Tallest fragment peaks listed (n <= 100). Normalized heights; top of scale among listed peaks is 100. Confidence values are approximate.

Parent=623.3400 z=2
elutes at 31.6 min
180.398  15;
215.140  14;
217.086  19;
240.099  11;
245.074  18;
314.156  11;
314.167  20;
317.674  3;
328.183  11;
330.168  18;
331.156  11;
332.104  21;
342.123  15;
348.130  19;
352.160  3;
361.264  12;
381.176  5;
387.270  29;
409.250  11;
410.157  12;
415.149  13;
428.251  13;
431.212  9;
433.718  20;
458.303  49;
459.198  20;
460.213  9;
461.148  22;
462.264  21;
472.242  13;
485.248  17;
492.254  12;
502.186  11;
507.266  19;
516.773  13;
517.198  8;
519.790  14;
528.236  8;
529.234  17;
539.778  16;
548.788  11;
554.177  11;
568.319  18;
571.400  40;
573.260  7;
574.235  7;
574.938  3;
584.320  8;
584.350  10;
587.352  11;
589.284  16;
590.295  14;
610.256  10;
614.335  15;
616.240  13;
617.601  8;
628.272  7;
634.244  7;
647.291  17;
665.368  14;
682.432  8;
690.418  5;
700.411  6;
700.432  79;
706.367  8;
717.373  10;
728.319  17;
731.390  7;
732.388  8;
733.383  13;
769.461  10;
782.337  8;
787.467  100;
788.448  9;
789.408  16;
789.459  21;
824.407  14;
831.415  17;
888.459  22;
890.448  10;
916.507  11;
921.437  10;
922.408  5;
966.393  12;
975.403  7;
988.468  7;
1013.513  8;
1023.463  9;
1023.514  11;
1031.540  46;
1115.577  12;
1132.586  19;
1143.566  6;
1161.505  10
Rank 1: LTDESEIALVR
Confidence: very high
Other possibilities: none found
PTMs: none; Mass error: +3.4 ppm; Explained intensity: 34%; Bond coverage: 8 of 10; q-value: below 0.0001; Source protein: Arginine--tRNA ligase (argS, Q57DN0); Protein positions: 489-499; Neutral mass: 1244.665 Da; Order not shown by the fragments: L9-R11
Assigned peaks: y3 = 387.270, y4 = 458.303, y5 = 571.400, y6 = 700.432, y7 = 787.467, y8 = 916.507, y9 = 1031.540, y10 = 1132.586, b2 = 215.140, b3 = 330.168, y6-H2O = 682.432, y7-H2O = 769.461, y9-H2O = 1013.513, y9-H2O^2 = 507.266, y10-NH3 = 1115.577, b5-H2O = 528.236, p-H2O^2 = 614.335

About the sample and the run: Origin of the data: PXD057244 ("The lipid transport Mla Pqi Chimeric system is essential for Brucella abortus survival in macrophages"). Taxon: Brucella abortus. Recorded for this sample: material: cell lysate; extract: Strep-tag affinity pull-down of MpcA (MagStrep XT beads). Digestion enzyme: trypsin. The mass spectrometer used for acquisition was timsTOF Pro.